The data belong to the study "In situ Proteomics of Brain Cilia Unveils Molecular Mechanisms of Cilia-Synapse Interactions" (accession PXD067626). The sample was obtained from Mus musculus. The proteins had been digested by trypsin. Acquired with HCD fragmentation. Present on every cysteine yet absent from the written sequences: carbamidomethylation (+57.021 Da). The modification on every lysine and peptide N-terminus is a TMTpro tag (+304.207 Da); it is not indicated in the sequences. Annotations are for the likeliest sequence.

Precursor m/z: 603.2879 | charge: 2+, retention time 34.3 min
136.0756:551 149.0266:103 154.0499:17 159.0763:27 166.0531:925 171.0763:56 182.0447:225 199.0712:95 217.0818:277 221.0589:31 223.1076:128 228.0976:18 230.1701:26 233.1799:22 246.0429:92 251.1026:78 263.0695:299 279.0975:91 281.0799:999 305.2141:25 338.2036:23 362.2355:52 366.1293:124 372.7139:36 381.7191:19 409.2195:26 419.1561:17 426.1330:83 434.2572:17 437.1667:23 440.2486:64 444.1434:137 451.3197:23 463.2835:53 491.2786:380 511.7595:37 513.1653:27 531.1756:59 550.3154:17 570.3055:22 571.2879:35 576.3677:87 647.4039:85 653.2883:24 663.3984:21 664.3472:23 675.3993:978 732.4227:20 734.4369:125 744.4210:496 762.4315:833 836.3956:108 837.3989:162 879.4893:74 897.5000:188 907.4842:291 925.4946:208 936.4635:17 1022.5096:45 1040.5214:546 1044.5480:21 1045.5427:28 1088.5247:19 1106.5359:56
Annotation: y1 +M[+15.9949] at 166.0531; y2 +D at 281.0799; y3 +Y at 444.1434; y4 +S at 531.1756; b1 +G at 362.2355; b2 +E at 491.2786; b4 +LA at 675.3993; b5 +S at 762.4315; b6 +Y at 925.4946; b7 +D at 1040.5214; y2-CH4SO at 217.0818; y2-H2O at 263.0695; y3-H2O at 426.1330; y4-H2O at 513.1653; b5-H2O at 744.4210; b6-H2O at 907.4842; b7-H2O at 1022.5096; a2 at 463.2835; a3 at 576.3677; a4 at 647.4039; a5 at 734.4369; a6 at 897.5000; precursor-CH4SO^2 at 571.2879; internal-AS at 159.0763; internal-SY-CO at 223.1076; internal-SY at 251.1026; internal-YD at 279.0975; internal-SYD at 366.1293; internal-ASYD at 437.1667; immonium Y at 136.0756; whole tag at 305.2141
Candidates, best first: {"GELASYDM[+15.9949]": "99%"}
Molecular formula: C45[13C]7H81N9[15N]2O19S
Calculated monoisotopic mass: 1204.5606 Da
Bond coverage: 6 of 7
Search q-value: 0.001
Protein: Isocitrate dehydrogenase [NAD] subunit, mitochondrial (Idh3b, Q91VA7)
Protein's organism: Mus musculus
Measured neutral mass: 1204.561 Da
Termini: one end was not made by the enzyme
Order taken from the database: L3-A4